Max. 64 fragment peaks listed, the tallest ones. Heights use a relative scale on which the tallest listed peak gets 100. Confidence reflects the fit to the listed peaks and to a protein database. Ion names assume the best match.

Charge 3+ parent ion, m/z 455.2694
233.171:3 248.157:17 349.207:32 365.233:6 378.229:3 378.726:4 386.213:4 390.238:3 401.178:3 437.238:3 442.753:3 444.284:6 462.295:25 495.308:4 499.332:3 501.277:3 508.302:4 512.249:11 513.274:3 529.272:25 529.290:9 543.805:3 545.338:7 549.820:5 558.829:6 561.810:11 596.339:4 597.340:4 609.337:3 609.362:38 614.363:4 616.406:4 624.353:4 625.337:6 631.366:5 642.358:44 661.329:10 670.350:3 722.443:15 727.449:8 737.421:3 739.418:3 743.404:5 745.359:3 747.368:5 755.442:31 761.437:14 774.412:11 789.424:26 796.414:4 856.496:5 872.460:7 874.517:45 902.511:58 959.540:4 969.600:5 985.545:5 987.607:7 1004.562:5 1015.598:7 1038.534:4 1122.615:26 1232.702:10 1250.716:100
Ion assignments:
248.16 y2 +TK
349.21 y3 +T
462.30 y4 +I
609.36 y5 +F
722.44 y6 +L
1122.62 y9 +RED
561.81 y9²⁺
1250.72 y10 +K
642.36 b5
755.44 b6 +L
378.23 b6²⁺
902.51 b7 +F
1015.60 b8 +I
508.30 b8²⁺
558.83 b9²⁺ +T
609.34 b10²⁺ +T
444.28 y4-H2O
1232.70 y10-H2O
624.35 b5-H2O
625.34 b5-NH3
737.42 b6-H2O
442.75 b7-H2O²⁺
549.82 b9-H2O²⁺
614.36 a5
727.45 a6
874.52 a7
401.18 RED internal
529.27 KRED internal
Proposed sequence: IKREDLFITTK (99%)
Modifications: none
Molecular formula: C62H106N16O18
Calculated mass: 1362.7871 Da
Precursor error: -0.5 ppm
Intensity explained: 72%
Bonds covered: 8 of 10
Measured neutral mass: 1362.786 Da
Residues the ladder does not order: R3-D5

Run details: Sample organism: Adineta vaga. The sample: material: whole animal soluble protein extract. The peptides result from digestion with trypsin. Data were collected on timsTOF Pro.